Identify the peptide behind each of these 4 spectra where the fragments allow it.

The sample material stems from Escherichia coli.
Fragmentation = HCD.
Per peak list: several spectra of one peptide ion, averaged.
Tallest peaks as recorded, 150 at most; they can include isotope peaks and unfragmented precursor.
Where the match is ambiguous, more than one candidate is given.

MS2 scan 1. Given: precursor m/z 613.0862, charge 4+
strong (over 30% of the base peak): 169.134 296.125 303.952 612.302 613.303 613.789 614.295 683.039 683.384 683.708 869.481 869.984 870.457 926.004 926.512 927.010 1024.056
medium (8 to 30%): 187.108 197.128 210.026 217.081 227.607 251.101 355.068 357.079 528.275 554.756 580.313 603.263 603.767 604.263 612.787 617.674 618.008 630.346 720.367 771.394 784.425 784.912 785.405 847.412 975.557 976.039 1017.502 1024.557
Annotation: 169.134 = int(PV-CO); 187.108 = b2; 197.128 = int(PV); 217.081 = int(DT); 528.275 = int(EERI); 617.674 = y15+++; 618.008 = y15+++ isotope; 683.039 = y17+++; 683.384 = b13-H2O++; 720.367 = y11++; 784.425 = y12++; 869.481 = y14++; 869.984 = y14++ isotope; 926.004 = y15++; 926.512 = y15++ isotope; 927.010 = y15++ 2nd isotope; 975.557 = y16++; 1024.056 = y17++; 1024.557 = y17++ isotope
Possible peptides:
#1 SVDTPVIGLKELMVQHEERIR: 90%
Calculated mass: 2448.3159 Da

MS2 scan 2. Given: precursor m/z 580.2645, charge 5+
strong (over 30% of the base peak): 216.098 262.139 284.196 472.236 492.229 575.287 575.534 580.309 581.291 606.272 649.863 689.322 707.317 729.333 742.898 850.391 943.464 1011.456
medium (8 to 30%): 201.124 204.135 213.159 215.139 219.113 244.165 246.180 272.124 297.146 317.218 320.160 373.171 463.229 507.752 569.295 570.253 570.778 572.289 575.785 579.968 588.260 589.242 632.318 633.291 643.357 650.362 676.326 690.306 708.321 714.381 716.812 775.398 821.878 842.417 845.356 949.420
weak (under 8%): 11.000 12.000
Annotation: 216.098 = b2; 262.139 = y2; 373.171 = y3-H2O; 492.229 = y4; 588.260 = y5-H2O; 589.242 = y5-NH3; 606.272 = y5; 707.317 = y6; 708.321 = y6 isotope; 949.420 = b17-NH3++
Possible peptides:
#1 TNGPLNEQLHERHDASDFETNTEDK: 60%

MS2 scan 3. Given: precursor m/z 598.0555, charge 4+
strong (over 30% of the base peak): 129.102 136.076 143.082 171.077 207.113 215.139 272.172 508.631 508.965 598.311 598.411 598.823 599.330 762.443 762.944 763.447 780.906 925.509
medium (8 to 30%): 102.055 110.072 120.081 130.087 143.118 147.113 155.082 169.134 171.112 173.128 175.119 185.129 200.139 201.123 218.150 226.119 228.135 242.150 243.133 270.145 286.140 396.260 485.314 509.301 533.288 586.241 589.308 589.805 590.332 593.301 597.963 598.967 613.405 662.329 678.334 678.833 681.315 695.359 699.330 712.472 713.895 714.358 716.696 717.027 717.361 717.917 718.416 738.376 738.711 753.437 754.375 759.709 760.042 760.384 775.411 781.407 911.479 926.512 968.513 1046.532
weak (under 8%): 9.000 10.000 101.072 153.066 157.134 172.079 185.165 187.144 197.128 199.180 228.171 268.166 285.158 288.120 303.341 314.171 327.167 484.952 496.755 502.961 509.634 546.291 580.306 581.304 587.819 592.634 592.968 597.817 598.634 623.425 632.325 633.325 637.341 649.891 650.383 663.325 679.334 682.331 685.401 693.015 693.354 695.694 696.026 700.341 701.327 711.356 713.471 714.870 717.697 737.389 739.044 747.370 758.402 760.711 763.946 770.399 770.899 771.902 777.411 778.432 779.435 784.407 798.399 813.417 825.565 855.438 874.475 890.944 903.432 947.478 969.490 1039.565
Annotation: 102.055 = immonium E; 110.072 = immonium H; 136.076 = immonium Y; 171.112 = a2; 175.119 = y1; 533.288 = y4; 587.819 = y10++; 637.341 = y11++; 662.329 = y5; 663.325 = y5 isotope; 701.327 = b19+++; 737.389 = y13++; 771.902 = y14-H2O++; 775.411 = y6; 780.906 = y14++; 781.407 = y14++ isotope; 855.438 = b16-H2O++; 874.475 = y7; 1046.532 = y9
Possible peptides:
#1 TPHMKAYSEAVKGDVLEMNIR: 99%
Calculated mass: 2388.1930 Da

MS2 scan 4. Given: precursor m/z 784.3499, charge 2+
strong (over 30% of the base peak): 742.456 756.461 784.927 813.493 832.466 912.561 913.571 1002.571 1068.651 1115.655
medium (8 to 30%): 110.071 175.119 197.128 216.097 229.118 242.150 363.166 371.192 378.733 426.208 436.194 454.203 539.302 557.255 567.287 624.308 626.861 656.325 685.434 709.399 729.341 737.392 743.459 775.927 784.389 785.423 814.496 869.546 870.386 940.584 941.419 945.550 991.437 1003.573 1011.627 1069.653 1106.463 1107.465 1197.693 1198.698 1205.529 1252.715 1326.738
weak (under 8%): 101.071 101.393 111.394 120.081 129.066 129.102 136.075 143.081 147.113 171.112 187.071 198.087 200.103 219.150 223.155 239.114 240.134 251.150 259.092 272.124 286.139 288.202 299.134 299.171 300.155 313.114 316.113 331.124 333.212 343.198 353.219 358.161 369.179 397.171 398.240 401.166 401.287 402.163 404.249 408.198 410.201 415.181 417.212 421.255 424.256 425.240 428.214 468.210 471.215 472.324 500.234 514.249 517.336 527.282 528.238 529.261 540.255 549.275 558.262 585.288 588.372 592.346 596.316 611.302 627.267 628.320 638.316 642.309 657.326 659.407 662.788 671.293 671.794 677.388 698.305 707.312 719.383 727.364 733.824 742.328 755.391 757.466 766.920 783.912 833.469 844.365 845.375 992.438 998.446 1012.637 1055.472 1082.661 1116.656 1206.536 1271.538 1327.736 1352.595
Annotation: 110.071 = immonium H; 120.081 = immonium F; 175.119 = y1; 198.087 = b2-H2O; 216.097 = b2; 363.166 = b3; 642.309 = y5; 729.341 = y6; 733.824 = y12++; 844.365 = y7; 845.375 = y7 isotope; 991.437 = y8; 992.438 = y8 isotope; 1106.463 = y9; 1107.465 = y9 isotope; 1205.529 = y10; 1206.536 = y10 isotope; 1352.595 = y11
Possible peptides:
#1 TNFVDFDSSWGHR: 90%
Calculated mass: 1566.6852 Da